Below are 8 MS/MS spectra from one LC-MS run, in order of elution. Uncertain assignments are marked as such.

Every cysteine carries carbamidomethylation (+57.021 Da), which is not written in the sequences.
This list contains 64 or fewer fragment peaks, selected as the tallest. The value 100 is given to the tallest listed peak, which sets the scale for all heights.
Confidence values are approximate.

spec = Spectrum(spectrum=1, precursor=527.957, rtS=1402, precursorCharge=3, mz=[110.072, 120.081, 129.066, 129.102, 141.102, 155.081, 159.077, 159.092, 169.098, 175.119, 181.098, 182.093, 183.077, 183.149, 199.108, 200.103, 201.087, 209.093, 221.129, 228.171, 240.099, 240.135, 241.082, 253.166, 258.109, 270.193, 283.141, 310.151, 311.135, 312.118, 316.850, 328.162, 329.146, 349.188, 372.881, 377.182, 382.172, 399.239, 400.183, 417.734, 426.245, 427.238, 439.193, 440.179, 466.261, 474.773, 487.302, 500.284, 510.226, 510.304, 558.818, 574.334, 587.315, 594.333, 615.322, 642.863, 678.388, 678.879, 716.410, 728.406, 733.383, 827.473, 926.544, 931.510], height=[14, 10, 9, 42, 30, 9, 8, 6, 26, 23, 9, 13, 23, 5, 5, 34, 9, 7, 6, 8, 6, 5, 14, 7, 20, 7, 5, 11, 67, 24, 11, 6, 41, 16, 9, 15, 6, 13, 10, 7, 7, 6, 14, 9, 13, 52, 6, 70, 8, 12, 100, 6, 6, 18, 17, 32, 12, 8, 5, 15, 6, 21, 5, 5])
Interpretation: EPAPAPAPPPRPTGAR
Estimated confidence: strong, 90%
Labelled peaks: 175.119 y(1), 199.108 a(2), 209.093 b(2)-H2O, 240.135 APA internal, 377.182 b(4)-H2O, 417.734 y(8)-NH3²⁺, 426.245 y(8)²⁺, 466.261 y(9)-NH3²⁺, 474.773 y(9)²⁺, 558.818 y(11)²⁺, 594.333 y(12)²⁺, 642.863 y(13)²⁺, 678.388 y(14)²⁺, 931.510 y(9)-NH3
Likely interfering peptide: KVVLGGTPGAR [z=2] - 228.171 b(2), 615.322 y(7), 728.406 y(8), 827.473 y(9), 926.544 y(10)

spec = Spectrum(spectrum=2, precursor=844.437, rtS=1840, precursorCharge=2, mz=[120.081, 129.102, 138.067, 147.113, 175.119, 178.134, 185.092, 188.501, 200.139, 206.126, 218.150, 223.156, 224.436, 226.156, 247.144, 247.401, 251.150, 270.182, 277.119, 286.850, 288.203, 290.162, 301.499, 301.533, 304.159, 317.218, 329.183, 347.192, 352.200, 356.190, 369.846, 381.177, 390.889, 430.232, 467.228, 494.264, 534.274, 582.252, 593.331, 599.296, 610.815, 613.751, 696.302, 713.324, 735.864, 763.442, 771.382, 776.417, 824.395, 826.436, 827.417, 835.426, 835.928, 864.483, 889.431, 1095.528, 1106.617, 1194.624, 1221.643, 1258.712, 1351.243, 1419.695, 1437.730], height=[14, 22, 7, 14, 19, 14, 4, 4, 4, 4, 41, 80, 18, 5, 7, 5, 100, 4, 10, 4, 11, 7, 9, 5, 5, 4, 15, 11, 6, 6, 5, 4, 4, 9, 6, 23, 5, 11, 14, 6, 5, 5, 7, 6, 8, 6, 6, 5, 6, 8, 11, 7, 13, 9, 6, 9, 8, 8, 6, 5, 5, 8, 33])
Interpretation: not identified

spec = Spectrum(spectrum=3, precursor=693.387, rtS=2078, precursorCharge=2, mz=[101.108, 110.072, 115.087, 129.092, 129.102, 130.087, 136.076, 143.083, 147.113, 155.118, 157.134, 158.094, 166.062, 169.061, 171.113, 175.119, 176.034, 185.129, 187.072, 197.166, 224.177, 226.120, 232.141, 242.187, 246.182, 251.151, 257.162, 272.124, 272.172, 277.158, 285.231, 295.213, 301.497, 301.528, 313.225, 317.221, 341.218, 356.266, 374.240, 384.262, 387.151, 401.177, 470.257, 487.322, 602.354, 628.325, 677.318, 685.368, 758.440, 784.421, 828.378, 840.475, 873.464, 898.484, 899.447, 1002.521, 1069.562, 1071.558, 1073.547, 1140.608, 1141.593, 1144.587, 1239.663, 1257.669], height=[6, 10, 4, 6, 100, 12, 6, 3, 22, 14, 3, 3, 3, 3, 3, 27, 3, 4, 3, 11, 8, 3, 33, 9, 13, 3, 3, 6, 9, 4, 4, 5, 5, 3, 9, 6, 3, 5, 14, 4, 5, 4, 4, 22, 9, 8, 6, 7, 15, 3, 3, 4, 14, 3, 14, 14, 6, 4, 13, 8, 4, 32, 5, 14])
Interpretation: unassigned

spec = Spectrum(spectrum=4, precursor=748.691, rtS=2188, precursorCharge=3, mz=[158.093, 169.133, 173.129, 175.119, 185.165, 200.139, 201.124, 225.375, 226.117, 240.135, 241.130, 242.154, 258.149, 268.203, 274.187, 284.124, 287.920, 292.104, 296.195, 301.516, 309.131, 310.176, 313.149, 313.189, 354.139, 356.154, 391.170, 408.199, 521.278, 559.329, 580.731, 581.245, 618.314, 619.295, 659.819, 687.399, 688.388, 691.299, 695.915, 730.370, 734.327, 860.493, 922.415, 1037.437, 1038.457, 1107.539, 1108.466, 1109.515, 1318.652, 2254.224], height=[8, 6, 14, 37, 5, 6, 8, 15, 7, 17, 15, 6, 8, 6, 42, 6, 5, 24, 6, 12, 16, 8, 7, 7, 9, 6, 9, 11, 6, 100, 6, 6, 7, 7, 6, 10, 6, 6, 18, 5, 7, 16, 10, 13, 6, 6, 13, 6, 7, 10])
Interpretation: not identified

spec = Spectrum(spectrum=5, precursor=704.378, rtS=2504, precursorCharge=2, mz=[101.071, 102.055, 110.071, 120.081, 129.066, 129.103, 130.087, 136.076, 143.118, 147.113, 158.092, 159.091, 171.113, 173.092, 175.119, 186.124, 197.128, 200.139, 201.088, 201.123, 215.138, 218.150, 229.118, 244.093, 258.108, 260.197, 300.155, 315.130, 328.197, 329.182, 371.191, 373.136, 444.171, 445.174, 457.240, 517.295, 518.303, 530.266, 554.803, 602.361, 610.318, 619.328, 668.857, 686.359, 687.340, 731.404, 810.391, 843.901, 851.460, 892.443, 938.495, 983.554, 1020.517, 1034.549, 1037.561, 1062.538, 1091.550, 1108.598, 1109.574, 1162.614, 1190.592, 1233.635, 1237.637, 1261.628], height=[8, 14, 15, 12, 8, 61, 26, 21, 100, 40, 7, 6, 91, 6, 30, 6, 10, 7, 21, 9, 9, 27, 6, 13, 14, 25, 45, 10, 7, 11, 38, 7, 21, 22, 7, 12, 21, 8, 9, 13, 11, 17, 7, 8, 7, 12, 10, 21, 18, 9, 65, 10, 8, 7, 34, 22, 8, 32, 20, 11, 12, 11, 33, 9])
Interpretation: none found

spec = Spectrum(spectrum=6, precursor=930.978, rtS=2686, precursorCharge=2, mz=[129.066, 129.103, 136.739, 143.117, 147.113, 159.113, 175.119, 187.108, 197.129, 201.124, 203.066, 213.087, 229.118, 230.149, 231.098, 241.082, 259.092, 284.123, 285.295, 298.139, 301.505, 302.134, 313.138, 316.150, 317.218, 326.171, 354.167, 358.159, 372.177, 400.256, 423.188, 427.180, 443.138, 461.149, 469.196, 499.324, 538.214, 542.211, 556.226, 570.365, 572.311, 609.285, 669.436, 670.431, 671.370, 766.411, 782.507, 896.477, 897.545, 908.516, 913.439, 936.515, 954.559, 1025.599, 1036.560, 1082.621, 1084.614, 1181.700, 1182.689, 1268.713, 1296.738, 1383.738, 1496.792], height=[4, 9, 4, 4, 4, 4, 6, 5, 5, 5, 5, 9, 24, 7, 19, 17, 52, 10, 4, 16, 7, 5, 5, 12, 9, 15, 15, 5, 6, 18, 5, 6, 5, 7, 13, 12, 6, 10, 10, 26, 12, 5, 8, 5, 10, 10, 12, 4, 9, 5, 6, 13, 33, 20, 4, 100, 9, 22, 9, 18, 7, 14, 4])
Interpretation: no reliable match

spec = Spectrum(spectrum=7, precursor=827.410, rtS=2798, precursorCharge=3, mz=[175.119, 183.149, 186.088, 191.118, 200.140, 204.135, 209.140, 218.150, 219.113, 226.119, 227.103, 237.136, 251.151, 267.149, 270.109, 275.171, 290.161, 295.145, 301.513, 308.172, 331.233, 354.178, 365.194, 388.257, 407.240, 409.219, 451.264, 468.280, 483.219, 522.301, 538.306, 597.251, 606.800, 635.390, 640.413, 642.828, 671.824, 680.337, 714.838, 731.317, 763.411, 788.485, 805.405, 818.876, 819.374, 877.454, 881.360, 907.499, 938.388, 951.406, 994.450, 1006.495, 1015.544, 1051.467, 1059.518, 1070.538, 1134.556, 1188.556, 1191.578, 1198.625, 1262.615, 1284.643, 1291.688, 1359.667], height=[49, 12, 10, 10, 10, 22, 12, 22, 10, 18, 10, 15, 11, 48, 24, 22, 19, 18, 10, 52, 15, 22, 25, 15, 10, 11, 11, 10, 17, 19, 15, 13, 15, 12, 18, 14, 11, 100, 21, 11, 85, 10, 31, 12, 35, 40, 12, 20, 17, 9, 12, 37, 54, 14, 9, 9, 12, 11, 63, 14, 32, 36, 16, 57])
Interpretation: none found

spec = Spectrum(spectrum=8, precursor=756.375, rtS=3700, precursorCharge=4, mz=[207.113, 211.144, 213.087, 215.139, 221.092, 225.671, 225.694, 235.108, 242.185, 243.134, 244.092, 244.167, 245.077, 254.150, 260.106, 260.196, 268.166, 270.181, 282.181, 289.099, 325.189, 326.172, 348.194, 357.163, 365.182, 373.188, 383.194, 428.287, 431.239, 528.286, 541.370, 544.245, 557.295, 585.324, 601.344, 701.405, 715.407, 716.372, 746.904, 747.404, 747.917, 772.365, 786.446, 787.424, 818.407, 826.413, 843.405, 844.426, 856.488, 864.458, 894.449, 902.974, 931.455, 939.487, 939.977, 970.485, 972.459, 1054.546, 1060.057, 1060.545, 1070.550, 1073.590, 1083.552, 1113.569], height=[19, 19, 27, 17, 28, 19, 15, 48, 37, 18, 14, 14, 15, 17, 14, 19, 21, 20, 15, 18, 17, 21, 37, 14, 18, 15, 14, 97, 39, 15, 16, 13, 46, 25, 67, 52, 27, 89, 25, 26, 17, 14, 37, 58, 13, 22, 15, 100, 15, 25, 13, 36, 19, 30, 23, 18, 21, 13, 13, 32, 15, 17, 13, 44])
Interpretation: no reliable match

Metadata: Sample from Streptomyces peucetius subsp. caesius. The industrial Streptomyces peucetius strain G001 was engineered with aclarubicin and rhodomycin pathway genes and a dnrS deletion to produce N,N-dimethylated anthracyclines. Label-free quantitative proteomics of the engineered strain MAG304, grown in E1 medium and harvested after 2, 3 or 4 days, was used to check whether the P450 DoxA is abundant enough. Peptides were generated by digestion with trypsin. The spectra come from Q Exactive HF, and fragmentation was by HCD.